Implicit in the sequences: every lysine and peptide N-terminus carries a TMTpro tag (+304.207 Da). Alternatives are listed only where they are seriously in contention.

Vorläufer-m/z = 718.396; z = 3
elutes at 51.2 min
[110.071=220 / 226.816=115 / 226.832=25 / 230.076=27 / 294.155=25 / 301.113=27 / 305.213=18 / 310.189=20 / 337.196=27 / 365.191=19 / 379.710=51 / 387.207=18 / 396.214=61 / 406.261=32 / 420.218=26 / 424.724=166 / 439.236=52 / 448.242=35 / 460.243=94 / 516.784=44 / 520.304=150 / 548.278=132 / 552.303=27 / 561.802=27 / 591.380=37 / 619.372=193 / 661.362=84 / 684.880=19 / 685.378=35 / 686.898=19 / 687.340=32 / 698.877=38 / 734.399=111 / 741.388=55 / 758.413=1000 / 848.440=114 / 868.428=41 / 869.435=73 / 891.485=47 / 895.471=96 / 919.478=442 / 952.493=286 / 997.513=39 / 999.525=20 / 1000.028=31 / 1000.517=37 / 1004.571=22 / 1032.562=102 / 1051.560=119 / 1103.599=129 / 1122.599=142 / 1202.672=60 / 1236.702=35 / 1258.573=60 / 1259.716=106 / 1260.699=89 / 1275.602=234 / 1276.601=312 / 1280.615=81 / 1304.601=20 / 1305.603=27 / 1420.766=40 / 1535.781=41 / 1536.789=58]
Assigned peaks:
m/z 420.218: y4
m/z 548.278: y6
m/z 661.362: y7
m/z 758.413: y8
m/z 379.710: y8^2+
m/z 895.471: y9
m/z 448.242: y9^2+
m/z 952.493: y10
m/z 1051.560: y11
m/z 1122.599: y12
m/z 561.802: y12^2+
m/z 1420.766: y16
m/z 406.261: b1
m/z 520.304: b2
m/z 619.372: b3
m/z 741.388: y8-NH3
m/z 439.236: y9-H2O^2+
m/z 591.380: a3
m/z 294.155: internal VGH
m/z 365.191: internal AVGH
m/z 110.071: immonium H
m/z 305.213: cleaved tag
Best hit: TNVNGGAIAVGHPLGASGTR, 99%
Matched intensity: 48%
Bonds covered: 12 of 19
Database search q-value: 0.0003
Protein match: AtoB protein (atoB, Q6MQQ6)
Location: 338-357

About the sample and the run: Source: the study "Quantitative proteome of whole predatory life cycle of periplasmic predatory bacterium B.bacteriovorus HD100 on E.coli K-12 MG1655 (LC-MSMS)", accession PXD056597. Material from Bdellovibrio bacteriovorus HD100 was analysed. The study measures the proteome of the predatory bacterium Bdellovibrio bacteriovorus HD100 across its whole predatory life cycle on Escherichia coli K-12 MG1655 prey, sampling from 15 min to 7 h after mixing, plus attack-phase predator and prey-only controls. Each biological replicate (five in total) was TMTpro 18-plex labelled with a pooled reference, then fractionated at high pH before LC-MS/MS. Sample details: strain: HD100 and K-12 MG1655; material: cell pellet; genotype: wild type; medium: Ca/HEPES buffer. The proteins were cleaved with trypsin. MS/MS acquired on Orbitrap Fusion Lumos.